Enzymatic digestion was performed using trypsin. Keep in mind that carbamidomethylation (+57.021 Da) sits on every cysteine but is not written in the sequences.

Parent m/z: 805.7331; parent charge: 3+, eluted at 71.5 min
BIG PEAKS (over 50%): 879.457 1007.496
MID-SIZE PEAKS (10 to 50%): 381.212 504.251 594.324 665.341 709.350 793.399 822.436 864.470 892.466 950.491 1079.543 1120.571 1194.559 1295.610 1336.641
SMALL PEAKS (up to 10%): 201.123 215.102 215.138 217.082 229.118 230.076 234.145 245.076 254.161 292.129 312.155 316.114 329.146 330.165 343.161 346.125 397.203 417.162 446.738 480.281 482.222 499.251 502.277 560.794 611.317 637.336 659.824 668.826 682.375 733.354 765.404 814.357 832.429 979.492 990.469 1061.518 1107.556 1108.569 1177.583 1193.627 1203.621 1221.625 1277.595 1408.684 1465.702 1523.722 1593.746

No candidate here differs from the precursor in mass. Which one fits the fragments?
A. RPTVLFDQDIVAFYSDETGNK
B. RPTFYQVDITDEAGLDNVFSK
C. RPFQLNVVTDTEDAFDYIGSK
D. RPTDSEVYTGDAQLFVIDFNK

It is B, RPTFYQVDITDEAGLDNVFSK.

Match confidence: almost certain
Identified fragments: 234.145 y2 | 381.212 y3 | 480.281 y4 | 594.324 y5 | 709.350 y6 | 822.436 y7 | 879.457 y8 | 950.491 y9 | 1079.543 y10 | 1194.559 y11 | 1295.610 y12 | 1408.684 y13 | 1523.722 y14 | 254.161 b2 | 502.277 b4 | 665.341 b5 | 793.399 b6 | 397.203 b6^2+ | 892.466 b7 | 446.738 b7^2+ | 1007.496 b8 | 504.251 b8^2+ | 1120.571 b9 | 560.794 b9^2+ | 1221.625 b10 | 611.317 b10^2+ | 1336.641 b11 | 668.826 b11^2+ | 1465.702 b12 | 733.354 b12^2+ | 1593.746 b14 | 1061.518 y10-H2O | 1277.595 y12-H2O | 990.469 b8-NH3 | 1203.621 b10-H2O | 659.824 b11-H2O^2+ | 765.404 a6 | 864.470 a7 | 1193.627 a10 | 201.123 DI-CO internal | 215.102 VD internal | 215.138 IT internal | 217.082 TD internal | 229.118 DI internal | 230.076 DN internal | 245.076 DE internal | 292.129 YQ internal | 312.155 DIT-H2O internal | 316.114 DEA internal | 329.146 DNV internal | 330.165 DIT internal | 343.161 QVD internal | 346.125 TDE internal | 417.162 TDEA internal